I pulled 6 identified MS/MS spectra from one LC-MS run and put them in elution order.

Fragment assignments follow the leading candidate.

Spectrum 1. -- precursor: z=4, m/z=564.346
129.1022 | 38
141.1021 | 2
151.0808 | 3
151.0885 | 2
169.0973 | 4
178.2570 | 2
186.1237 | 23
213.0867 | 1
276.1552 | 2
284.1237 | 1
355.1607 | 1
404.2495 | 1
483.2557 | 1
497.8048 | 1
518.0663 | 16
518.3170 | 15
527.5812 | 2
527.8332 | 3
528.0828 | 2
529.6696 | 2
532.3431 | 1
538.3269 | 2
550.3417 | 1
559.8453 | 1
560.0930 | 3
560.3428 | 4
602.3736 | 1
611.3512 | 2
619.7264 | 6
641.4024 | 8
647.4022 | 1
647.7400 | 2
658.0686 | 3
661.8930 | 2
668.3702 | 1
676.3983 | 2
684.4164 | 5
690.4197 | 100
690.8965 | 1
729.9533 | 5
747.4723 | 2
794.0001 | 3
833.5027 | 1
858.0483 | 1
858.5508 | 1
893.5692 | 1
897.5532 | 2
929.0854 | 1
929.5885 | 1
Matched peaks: 276.1552 (y2+) | 404.2495 (y3+) | 532.3431 (y4+) | 747.4723 (y6+) | 538.3269 (y9++) | 602.3736 (y10++) | 729.9533 (y13++) | 794.0001 (y14++) | 529.6696 (y14+++) | 858.0483 (y15++) | 893.5692 (y16++) | 929.0854 (y17++) | 619.7264 (y17+++) | 658.0686 (y18+++) | 690.4197 (y19+++) | 518.0663 (y19++++) | 186.1237 (b2+) | 668.3702 (b7+) | 169.0973 (b2-NH3+) | 559.8453 (p-H2O++++) | 560.0930 (p-NH3++++) | 213.0867 (PD internal) | 284.1237 (PDA internal) | 355.1607 (PDAA internal) | 483.2557 (PDAAK internal) | 611.3512 (PDAAKK internal) | 518.3170 (y19++++ 13C) | 560.3428 (p-NH3++++ 13C) | 858.5508 (y15++ 13C) | 929.5885 (y17++ 13C)
Leading candidate: GKPDAAKKGVVKAEKSKKKKE (0.99)
From protein: High mobility group protein B1 (HMGB1, P09429)
Position in protein: 166-186
Measured neutral mass: 2253.355 Da

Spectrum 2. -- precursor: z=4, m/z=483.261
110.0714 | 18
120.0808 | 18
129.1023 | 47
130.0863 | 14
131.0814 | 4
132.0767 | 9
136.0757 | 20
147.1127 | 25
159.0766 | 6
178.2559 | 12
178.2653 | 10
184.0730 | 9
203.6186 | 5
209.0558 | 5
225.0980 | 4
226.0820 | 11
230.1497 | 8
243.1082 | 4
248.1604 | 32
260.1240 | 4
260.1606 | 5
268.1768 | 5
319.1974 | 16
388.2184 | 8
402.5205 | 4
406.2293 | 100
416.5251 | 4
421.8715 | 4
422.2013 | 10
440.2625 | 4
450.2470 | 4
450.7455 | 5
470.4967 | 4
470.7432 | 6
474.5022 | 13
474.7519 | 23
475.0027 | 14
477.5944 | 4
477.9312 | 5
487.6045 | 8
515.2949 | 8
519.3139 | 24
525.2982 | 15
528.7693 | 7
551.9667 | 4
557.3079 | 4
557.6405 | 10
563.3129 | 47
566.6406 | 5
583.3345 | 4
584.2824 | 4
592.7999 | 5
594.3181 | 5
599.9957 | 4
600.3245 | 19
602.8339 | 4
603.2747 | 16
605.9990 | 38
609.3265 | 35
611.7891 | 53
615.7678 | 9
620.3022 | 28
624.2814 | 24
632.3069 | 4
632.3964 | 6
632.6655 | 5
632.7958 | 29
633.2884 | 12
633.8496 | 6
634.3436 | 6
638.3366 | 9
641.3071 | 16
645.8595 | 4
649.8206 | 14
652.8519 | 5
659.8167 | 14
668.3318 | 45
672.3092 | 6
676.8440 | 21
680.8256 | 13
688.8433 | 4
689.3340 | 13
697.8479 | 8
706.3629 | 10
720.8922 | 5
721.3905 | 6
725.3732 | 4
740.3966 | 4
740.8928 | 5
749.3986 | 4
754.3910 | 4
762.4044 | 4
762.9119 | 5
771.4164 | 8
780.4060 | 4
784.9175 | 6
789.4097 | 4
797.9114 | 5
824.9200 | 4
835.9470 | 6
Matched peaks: 147.1127 (y1+) | 248.1604 (y2+) | 319.1974 (y3+) | 406.2293 (y4+) | 203.6186 (y4++) | 519.3139 (y5+) | 260.1606 (y5++) | 632.3964 (y6+) | 652.8519 (y11++) | 487.6045 (y12+++) | 525.2982 (y13+++) | 563.3129 (y14+++) | 605.9990 (y15+++) | 243.1082 (b2+) | 649.8206 (b10++) | 706.3629 (b11++) | 762.9119 (b12++) | 129.1023 (y1-H2O+) | 130.0863 (y1-NH3+) | 230.1497 (y2-H2O+) | 388.2184 (y4-H2O+) | 835.9470 (y14-NH3++) | 225.0980 (b2-H2O+) | 226.0820 (b2-NH3+) | 641.3071 (b10-NH3++) | 697.8479 (b11-NH3++) | 754.3910 (b12-NH3++) | 797.9114 (b13-NH3++) | 260.1240 (SAT internal)
Leading candidate: NQNIRTWRNDLISATK (0.99)
From protein: Inter-alpha-trypsin inhibitor heavy chain H2 (ITIH2, P19823)
Position in protein: 352-367
Measured neutral mass: 1929.015 Da

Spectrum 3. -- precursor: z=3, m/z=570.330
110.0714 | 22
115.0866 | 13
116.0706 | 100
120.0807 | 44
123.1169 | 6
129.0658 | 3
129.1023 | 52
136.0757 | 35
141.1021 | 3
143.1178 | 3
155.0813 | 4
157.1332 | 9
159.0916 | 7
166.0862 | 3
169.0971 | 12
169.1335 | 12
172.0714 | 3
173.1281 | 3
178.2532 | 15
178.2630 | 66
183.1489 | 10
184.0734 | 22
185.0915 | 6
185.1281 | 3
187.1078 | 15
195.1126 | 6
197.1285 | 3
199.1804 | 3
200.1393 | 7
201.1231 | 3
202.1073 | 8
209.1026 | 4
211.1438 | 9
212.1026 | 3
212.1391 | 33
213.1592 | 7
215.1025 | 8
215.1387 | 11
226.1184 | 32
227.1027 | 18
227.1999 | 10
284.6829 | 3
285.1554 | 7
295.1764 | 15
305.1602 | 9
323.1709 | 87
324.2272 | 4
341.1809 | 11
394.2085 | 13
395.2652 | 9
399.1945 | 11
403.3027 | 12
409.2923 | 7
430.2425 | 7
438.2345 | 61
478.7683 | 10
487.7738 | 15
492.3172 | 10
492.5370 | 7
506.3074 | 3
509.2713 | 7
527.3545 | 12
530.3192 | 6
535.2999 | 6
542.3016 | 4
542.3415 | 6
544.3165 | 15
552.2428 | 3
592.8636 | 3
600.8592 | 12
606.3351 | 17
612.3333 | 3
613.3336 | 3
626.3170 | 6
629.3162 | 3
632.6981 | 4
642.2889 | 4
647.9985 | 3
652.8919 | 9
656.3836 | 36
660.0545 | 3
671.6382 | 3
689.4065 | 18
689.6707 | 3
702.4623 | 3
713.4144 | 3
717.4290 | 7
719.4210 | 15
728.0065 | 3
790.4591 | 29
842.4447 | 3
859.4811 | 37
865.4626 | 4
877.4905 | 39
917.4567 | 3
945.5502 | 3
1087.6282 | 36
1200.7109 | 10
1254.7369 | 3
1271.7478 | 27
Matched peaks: 116.0706 (y1+) | 341.1809 (y3+) | 438.2345 (y4+) | 509.2713 (y5+) | 172.0714 (b2+) | 285.1554 (b3+) | 535.2999 (b5+) | 606.3351 (b6+) | 719.4210 (b7+) | 790.4591 (b8+) | 877.4905 (b9+) | 487.7738 (b10++) | 1087.6282 (b11+) | 544.3165 (b11++) | 1200.7109 (b12+) | 600.8592 (b12++) | 1271.7478 (b13+) | 226.1184 (y2-H2O+) | 227.1027 (y2-NH3+) | 323.1709 (y3-H2O+) | 859.4811 (b9-H2O+) | 430.2425 (b9-H2O++) | 478.7683 (b10-H2O++) | 141.1021 (AP-CO internal) | 157.1332 (AL-CO internal) | 169.0971 (AP internal) | 183.1489 (PL-CO internal) | 185.0915 (SP internal) | 185.1281 (AL internal) | 195.1126 (PP internal) | 209.1026 (HA internal) | 211.1438 (PL internal) | 324.2272 (PLL internal) | 394.2085 (APPQ internal) | 395.2652 (PLLA internal) | 492.3172 (PLLAP internal) | 110.0714 (imm. H)
Leading candidate: NGIIHALASPLLAPPQP (0.99)
From protein: Stabilin-1 (STAB1, Q9NY15)
Position in protein: 2449-2465
Measured neutral mass: 1707.968 Da

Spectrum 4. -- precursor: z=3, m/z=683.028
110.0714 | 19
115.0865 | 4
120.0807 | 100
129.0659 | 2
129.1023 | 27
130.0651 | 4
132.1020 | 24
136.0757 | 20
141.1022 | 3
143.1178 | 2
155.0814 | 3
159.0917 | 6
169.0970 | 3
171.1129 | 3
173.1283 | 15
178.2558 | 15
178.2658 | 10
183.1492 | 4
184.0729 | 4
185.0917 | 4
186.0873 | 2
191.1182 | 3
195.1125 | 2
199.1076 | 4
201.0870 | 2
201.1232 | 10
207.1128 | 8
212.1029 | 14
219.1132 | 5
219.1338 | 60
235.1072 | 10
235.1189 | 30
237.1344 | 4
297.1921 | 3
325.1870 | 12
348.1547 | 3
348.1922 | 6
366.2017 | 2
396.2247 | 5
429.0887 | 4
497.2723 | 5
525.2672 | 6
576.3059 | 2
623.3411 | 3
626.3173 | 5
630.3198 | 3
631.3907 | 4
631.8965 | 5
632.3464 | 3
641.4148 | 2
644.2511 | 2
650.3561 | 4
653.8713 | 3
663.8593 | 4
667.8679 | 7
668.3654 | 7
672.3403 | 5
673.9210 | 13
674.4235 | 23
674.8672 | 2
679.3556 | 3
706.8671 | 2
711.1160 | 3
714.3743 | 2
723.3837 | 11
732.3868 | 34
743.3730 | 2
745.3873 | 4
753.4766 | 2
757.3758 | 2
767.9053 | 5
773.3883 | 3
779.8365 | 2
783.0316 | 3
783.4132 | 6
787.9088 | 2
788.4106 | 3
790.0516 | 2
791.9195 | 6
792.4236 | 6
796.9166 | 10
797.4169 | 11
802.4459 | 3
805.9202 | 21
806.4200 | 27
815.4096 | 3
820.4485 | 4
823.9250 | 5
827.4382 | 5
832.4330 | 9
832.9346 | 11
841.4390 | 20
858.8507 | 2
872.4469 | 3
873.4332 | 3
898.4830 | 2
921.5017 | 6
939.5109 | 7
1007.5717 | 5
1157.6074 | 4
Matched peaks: 132.1020 (y1+) | 219.1338 (y2+) | 366.2017 (y3+) | 235.1189 (b2+) | 939.5109 (b8+) | 632.3464 (b11++) | 667.8679 (b12++) | 732.3868 (b13++) | 805.9202 (b14++) | 841.4390 (b15++) | 201.1232 (y2-H2O+) | 348.1922 (y3-H2O+) | 820.4485 (b7-H2O+) | 921.5017 (b8-H2O+) | 623.3411 (b11-H2O++) | 723.3837 (b13-H2O++) | 796.9166 (b14-H2O++) | 832.4330 (b15-H2O++) | 171.1129 (PT-CO internal) | 191.1182 (FA-CO internal) | 199.1076 (PT internal) | 201.0870 (AE internal) | 207.1128 (FS-CO internal) | 212.1029 (PN internal) | 219.1132 (FA internal) | 235.1072 (FS internal) | 325.1870 (PNL internal) | 348.1547 (AEF internal) | 396.2247 (PNLA internal) | 525.2672 (PNLAE internal) | 672.3403 (PNLAEF internal) | 110.0714 (imm. H) | 120.0807 (imm. F) | 668.3654 (b12++ 13C) | 797.4169 (b14-H2O++ 13C) | 806.4200 (b14++ 13C) | 832.9346 (b15-H2O++ 13C)
Leading candidate: HPTFNKITPNLAEFAFSL (0.99)
From protein: Alpha-1-antitrypsin (SERPINA1, P01009)
Position in protein: 44-61
Measured neutral mass: 2046.062 Da

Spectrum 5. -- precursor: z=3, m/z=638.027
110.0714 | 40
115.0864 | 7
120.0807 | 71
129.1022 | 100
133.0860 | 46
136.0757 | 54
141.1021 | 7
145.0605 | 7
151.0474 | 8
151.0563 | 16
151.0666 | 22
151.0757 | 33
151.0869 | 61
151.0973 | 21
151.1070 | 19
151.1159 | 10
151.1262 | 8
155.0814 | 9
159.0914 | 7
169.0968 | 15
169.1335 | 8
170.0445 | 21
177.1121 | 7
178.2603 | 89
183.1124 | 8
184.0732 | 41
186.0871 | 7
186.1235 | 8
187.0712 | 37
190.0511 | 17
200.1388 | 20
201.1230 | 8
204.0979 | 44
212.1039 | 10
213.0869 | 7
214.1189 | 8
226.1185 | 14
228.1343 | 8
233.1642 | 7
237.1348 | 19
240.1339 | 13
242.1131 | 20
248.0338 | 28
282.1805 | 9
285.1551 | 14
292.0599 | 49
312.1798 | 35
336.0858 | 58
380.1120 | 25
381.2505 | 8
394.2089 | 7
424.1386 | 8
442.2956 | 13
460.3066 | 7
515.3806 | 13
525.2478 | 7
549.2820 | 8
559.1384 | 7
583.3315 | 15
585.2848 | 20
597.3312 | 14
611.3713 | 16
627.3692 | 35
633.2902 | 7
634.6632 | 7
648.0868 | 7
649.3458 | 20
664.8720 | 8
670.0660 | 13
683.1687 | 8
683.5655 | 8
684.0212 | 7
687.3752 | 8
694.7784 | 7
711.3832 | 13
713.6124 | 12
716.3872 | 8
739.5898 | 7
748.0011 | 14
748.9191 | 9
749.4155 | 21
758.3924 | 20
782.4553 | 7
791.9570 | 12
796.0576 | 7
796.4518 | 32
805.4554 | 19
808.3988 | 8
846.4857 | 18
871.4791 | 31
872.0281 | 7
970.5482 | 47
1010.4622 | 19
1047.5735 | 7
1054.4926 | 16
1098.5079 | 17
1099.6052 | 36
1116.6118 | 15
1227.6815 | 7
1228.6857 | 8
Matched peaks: 204.0979 (y2+) | 242.1131 (b2+) | 758.3924 (b6+) | 871.4791 (b7+) | 970.5482 (b8+) | 1099.6052 (b9+) | 1227.6815 (b10+) | 664.8720 (b11++) | 748.9191 (b13++) | 805.4554 (b14++) | 186.0871 (y2-H2O+) | 187.0712 (y2-NH3+) | 285.1551 (y3-H2O+) | 796.4518 (y8-NH3+) | 846.4857 (b15-NH3++) | 214.1189 (a2+) | 282.1805 (PAL internal) | 381.2505 (PALV internal) | 120.0807 (imm. F) | 1228.6857 (b10+ 13C)
Leading candidate: (ac)-AQFVRNLVEKTPALVNA (0.99)
From protein: ATP synthase F(0) complex subunit g, mitochondrial (ATP5MG, O75964)
Position in protein: 2-18
Measured neutral mass: 1911.059 Da

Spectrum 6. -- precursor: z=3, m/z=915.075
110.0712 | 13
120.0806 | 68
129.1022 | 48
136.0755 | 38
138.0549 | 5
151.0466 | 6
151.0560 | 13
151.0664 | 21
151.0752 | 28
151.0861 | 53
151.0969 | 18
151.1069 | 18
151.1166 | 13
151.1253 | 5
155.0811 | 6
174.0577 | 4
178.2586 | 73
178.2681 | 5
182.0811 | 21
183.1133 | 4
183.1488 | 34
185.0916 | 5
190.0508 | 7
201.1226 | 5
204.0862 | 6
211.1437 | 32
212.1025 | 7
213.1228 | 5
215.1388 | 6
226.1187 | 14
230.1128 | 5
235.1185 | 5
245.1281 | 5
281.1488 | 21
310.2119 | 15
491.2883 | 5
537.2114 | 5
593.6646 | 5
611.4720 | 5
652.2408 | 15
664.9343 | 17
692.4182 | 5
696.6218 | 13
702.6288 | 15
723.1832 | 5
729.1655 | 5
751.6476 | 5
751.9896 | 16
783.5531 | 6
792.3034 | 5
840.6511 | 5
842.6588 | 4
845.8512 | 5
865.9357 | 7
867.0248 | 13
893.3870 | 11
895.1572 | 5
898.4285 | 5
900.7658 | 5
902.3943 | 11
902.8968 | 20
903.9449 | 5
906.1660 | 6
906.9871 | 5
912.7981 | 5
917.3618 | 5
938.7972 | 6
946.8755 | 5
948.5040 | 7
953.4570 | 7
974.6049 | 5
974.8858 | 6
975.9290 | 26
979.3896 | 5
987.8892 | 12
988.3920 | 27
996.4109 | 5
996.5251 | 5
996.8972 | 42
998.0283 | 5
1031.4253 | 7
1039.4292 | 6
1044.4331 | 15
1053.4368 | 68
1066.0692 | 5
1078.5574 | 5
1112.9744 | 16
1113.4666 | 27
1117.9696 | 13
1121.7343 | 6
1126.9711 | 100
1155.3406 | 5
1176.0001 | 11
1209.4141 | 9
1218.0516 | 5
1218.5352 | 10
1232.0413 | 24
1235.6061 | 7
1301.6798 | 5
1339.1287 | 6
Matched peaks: 182.0811 (y1+) | 281.1488 (y2+) | 491.2883 (y4+) | 174.0577 (b1+) | 537.2114 (b4+) | 652.2408 (b5+) | 996.8972 (b16++) | 1053.4368 (b17++) | 1126.9711 (b18++) | 1232.0413 (b20++) | 1301.6798 (y10-NH3+) | 987.8892 (b16-H2O++) | 988.3920 (b16-NH3++) | 1044.4331 (b17-H2O++) | 1117.9696 (b18-H2O++) | 310.2119 (PIV internal) | 110.0712 (imm. H) | 120.0806 (imm. F) | 136.0755 (imm. Y)
Leading candidate: (ac)-MEPHDSSHMDSEFRYTLFPIVY (0.90)
From protein: Platelet-activating factor receptor (PTAFR, P25105)
Position in protein: 1-22
Measured neutral mass: 2742.203 Da

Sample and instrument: Source organism: Homo sapiens. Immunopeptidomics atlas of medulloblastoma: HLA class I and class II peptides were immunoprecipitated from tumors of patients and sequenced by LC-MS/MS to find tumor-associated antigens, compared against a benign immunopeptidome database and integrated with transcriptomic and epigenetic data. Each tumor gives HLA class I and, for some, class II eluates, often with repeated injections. The sample: material: brain tumor tissue; clinical group: medulloblastoma; extract: HLA class II immunoprecipitation (Tü39 and L243). The peptides were analyzed without enzymatic digestion. MS/MS on Orbitrap Fusion Lumos, fragmentation by HCD.